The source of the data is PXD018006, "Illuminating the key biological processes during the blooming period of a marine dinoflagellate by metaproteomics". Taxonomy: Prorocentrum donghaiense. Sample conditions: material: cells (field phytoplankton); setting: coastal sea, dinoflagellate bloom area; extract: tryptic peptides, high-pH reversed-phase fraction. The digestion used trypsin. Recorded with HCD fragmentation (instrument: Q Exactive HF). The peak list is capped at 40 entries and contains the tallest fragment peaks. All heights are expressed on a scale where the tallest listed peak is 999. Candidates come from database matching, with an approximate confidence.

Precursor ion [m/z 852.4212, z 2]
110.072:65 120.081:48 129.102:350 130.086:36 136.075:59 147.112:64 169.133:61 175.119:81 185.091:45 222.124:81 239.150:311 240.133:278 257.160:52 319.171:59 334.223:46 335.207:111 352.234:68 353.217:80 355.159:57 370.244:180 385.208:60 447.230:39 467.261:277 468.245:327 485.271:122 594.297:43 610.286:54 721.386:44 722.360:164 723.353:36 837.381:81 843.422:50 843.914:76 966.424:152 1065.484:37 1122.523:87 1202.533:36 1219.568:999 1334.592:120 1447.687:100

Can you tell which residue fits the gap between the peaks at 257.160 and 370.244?
The step is 113.084; leucine or isoleucine (L/I) has residue mass 113.084 and matches it.

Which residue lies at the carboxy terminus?
Arginine [R].

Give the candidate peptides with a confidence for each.
QKLDPGVEDQFQSGR (very strong, 99%)

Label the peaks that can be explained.
  1219.568 y11
  468.245 b4-17
  239.150 b2-18
  240.133 b2-17
  467.261 b4-18
  370.244 b3
  722.360 y6
  966.424 y8
  485.271 b4
  1334.592 y12
  1447.687 y13
  1122.523 y10
  837.381 y7
  175.119 y1
  353.217 b3-17
  843.914 precursor-17(2+)
  352.234 b3-18
  319.171 y3
  610.286 y11(2+)
  257.160 b2
  843.422 precursor-18(2+)
  120.081 imm(F)
  721.386 b7-17
  594.297 y5
  447.230 y4
  1065.484 y9
  1202.533 y11-17